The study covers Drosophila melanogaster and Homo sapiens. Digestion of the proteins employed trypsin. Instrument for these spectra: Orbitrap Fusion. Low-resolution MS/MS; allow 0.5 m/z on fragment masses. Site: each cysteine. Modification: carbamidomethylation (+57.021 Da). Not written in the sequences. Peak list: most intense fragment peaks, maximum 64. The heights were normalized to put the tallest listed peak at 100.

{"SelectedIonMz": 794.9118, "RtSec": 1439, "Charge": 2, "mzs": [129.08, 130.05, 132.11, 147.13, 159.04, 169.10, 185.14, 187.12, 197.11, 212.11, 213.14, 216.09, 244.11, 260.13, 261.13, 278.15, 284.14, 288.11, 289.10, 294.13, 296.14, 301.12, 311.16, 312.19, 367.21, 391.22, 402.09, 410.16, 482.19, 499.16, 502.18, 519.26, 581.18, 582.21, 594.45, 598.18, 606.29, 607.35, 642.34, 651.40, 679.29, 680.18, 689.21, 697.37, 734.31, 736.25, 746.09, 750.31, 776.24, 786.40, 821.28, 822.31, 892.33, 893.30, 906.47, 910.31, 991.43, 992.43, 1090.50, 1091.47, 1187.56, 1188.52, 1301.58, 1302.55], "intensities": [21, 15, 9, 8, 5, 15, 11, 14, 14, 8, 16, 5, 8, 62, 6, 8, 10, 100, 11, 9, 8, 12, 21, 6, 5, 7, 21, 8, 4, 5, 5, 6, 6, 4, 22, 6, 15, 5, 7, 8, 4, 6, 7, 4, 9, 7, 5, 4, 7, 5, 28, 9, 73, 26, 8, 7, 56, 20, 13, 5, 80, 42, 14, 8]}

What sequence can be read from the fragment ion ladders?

The precursor's neutral mass is 1587.809 Da, given m/z 794.9118 and charge 2+.

y ladder, starting at 19.018 for water plus a proton, read from the C-terminus:
y1 147.13: +128.11 = K/Q
y2 278.15: +131.02 = M
y3 391.22: +113.07 = L/I
y4 519.26: +128.04 = K/Q
y5 606.29: +87.03 = S
y6 734.31: +128.02 = K/Q
y7 821.28: +86.97 = S
y8 892.33: +71.05 = A
y9 991.43: +99.10 = V
y10 1090.50: +99.07 = V
y11 1187.56: +97.06 = P
y12 1301.58: +114.02 = N
From the last y ion to the intact peptide (MH+): 287.24 = a gap, perhaps M + R, or T + W

Beginning at a proton (1.007), read the b ions from the N-terminus:
b2 288.11: +287.10 = a gap, perhaps M + R, or T + W
b3 402.09: +113.98 = N
b4 499.16: +97.07 = P
b5 598.18: +99.02 = V
b6 697.37: +99.19 = V

Sequence with mass gaps: <287.10>NPVVAS(K/Q)S(K/Q)LM(K/Q). Read L as L or I.

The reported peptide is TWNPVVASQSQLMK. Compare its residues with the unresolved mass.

TW weighs 287.127, for the gap of 287.10.
Whole peptide: calculated 1587.808 Da, measured 1587.809.

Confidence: 99%
Peak labels:
129.08: y1-H2O
147.13: y1
159.04: immonium W
260.13: a2
278.15: y2
288.11: b2
391.22: y3
402.09: b3
482.19: b4-NH3
499.16: b4
502.18: y4-NH3
519.26: y4
581.18: b5-NH3
594.45: y11++
598.18: b5
606.29: y5
607.35: y5 isotope
651.40: y12++
679.29: b6-H2O
680.18: b6-NH3
697.37: b6
734.31: y6
750.31: b7-H2O
821.28: y7
822.31: y7 isotope
892.33: y8
893.30: y8 isotope
991.43: y9
992.43: y9 isotope
1090.50: y10
1091.47: y10 isotope
1187.56: y11
1188.52: y11 isotope
1301.58: y12
1302.55: y12 isotope